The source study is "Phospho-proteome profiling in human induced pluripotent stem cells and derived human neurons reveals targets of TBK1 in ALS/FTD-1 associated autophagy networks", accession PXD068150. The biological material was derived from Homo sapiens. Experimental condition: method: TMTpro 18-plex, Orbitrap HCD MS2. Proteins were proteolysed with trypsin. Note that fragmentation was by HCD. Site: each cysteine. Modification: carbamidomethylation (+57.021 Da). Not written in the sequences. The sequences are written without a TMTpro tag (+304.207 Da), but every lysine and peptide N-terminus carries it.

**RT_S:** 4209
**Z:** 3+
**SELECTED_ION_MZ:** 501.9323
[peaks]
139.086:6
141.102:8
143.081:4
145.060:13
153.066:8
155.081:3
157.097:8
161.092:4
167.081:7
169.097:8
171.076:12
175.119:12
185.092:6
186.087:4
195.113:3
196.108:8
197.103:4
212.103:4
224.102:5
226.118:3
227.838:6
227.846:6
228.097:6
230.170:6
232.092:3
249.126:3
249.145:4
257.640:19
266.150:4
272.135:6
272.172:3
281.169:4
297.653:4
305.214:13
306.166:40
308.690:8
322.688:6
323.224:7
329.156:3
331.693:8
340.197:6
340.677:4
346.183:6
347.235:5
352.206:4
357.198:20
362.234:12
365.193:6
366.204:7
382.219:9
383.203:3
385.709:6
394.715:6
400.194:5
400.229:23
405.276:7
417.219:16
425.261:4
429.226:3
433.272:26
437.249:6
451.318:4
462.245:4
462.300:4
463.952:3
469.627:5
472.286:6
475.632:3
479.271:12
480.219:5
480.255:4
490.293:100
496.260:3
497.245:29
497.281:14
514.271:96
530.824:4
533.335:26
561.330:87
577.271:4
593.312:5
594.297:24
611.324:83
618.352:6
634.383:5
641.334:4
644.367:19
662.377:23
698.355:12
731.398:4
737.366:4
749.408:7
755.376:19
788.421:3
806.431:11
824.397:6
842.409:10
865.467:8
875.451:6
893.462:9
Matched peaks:
PA-28 internal	141.102
SG internal	145.060
SP-28 internal	157.097
SP-18 internal	167.081
PA internal	169.097
SP internal	185.092
PP internal	195.113
PAG internal	226.118
SGS internal	232.092
y5-17^2	249.126
y5^2	257.640
PPA internal	266.150
y2-17	272.135
y6-17^2	297.653
tag ion	305.214
y6^2	306.166
y3-17	329.156
y7-18^2	340.677
y3	346.183
b1	362.234
PAGR internal	382.219
y4-17	400.194
a2	405.276
y4	417.219
b2	433.272
a3	462.300
b3-18	472.286
PPAGR internal	479.271
b3	490.293
parent-17^3	496.260
y5-17	497.245
y5	514.271
a4	533.335
b4	561.330
y6-17	594.297
y6	611.324
a5	634.383
b5-18	644.367
b5	662.377
y7	698.355
b6-18	731.398
y8-18	737.366
b6	749.408
y8	755.376
b7-18	788.421
b7	806.431
y9-18	824.397
y9	842.409
a8	865.467
b8-18	875.451
b8	893.462
What it could be:
1) GAGATSGSPPAGRN, probability 99%
Modifications: only the fixed ones | Monoisotopic mass: 1502.7762 Da | Precursor error: -0.8 ppm | Explained intensity: 74% | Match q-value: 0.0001 | From protein: Methylated-DNA--protein-cysteine methyltransferase (MGMT, P16455) | Location: 194-207 | Neutral mass: 1502.775 Da | Residues the ladder does not order: G12-N14